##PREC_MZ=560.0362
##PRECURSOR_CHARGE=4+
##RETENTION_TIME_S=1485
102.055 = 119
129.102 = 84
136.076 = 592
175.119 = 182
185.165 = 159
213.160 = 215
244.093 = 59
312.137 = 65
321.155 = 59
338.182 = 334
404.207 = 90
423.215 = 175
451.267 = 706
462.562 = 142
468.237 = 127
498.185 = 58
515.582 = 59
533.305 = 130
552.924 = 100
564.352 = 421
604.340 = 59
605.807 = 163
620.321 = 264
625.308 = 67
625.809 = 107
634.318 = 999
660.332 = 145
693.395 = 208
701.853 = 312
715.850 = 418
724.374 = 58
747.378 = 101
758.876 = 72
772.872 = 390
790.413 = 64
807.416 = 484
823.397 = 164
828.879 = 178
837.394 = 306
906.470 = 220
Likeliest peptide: IRDEAHRFANGYNELLYR, 90%
Mods: none | Precursor error: +0.9 ppm | Explained intensity: 66% | Protein: Excinuclease ABC C subunit domain protein (Amuc_1237, B2URH7) | Protein positions: 417-434 | Organism: Akkermansia muciniphila | Measured neutral mass: 2236.116 Da
Interpreted peaks: 175.119 [y1]; 338.182 [y2]; 451.267 [y3]; 564.352 [y4]; 693.395 [y5]; 605.807 [b10^2]; 404.207 [b10^3]; 634.318 [b11^2]; 423.215 [b11^3]; 715.850 [b12^2]; 772.872 [b13^2]; 515.582 [b13^3]; 837.394 [b14^2]; 321.155 [y2-NH3]; 790.413 [y6-NH3]; 625.308 [b11-H2O^2]; 625.809 [b11-NH3^2]; 828.879 [b14-NH3^2]; 244.093 [internal NE]; 102.055 [immonium E]; 136.076 [immonium Y]

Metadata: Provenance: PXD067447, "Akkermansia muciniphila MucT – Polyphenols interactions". Source species: Akkermansia muciniphila ATCC BAA-835. Experimental condition: strain: MucT (ATCC BAA-835); material: cells; medium: basal medium; treatment: vehicle control; time: 12 h. Digestion: trypsin. Fragmentation: HCD; instrument: Orbitrap Exploris 480.